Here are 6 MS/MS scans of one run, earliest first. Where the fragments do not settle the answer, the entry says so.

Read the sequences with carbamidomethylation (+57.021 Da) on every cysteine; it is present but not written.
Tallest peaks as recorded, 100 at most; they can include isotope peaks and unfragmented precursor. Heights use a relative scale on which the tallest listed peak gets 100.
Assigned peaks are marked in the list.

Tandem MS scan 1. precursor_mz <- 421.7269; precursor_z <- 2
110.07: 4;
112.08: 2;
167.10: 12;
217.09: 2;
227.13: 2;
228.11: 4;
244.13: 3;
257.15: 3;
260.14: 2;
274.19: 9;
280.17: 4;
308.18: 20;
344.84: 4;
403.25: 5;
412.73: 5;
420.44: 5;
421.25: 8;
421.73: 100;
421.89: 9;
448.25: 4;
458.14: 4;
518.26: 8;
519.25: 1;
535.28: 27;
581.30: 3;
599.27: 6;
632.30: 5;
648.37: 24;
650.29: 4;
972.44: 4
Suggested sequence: no reliable match

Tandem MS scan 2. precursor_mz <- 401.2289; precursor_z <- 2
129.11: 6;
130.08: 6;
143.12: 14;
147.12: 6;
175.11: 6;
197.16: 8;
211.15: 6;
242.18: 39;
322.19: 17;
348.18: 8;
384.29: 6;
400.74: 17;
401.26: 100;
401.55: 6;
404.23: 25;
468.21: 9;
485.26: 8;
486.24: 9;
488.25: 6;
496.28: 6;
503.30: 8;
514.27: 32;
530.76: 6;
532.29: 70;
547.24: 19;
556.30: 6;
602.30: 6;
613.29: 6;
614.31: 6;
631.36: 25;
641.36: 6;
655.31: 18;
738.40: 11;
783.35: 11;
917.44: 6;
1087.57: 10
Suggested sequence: no reliable match

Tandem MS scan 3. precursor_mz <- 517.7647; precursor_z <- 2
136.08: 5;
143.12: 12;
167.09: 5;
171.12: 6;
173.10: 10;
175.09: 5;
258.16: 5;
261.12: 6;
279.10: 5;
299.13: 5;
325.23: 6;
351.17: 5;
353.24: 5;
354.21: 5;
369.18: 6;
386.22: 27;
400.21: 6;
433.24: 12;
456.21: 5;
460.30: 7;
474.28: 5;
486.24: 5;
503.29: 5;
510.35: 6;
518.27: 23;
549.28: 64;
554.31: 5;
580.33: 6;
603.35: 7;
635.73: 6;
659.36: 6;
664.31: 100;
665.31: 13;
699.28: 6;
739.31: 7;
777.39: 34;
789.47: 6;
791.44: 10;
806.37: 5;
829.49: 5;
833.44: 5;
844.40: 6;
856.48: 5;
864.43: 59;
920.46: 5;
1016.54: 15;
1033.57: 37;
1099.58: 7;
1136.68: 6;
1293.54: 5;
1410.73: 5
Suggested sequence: not identified

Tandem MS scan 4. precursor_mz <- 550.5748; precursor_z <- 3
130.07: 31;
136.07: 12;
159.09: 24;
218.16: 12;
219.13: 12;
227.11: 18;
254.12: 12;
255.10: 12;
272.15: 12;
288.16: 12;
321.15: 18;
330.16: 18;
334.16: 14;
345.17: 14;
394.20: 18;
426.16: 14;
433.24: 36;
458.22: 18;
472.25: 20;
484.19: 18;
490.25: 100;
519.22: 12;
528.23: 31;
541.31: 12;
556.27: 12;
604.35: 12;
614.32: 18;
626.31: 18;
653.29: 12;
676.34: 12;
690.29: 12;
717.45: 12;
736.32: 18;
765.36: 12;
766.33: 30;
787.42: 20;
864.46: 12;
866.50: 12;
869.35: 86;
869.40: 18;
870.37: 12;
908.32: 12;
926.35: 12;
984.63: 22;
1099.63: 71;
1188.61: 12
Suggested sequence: no confident match

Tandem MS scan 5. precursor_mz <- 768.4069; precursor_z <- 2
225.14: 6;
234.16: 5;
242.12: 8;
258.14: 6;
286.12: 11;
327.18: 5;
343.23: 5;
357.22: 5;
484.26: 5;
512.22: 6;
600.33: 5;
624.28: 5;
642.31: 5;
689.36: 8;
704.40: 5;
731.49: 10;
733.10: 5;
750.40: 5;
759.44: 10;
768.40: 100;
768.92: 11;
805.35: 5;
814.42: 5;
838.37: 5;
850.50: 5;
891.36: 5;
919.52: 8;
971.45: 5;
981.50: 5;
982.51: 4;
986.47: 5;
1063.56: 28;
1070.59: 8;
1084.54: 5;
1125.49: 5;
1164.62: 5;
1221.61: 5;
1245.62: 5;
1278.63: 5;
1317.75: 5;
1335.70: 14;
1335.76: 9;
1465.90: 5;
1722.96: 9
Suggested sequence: not identified

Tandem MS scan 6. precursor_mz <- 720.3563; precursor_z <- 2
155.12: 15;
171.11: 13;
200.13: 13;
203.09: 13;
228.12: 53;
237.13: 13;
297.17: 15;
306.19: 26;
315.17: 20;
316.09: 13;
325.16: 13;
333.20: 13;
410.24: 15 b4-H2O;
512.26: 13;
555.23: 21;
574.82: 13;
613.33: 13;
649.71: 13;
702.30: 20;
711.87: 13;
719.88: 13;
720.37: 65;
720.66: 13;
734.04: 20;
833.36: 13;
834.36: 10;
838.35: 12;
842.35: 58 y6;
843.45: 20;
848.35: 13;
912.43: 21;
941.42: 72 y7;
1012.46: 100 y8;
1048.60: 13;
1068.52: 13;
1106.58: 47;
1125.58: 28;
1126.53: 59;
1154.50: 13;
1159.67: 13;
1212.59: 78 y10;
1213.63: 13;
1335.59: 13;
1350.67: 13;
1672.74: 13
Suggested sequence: NLSLAVSDCFWK (prob. 70%)

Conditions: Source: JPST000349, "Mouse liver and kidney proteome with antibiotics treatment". Origin (species): Mus musculus. Protease for the digest: trypsin. Instrument used: TripleTOF 5600.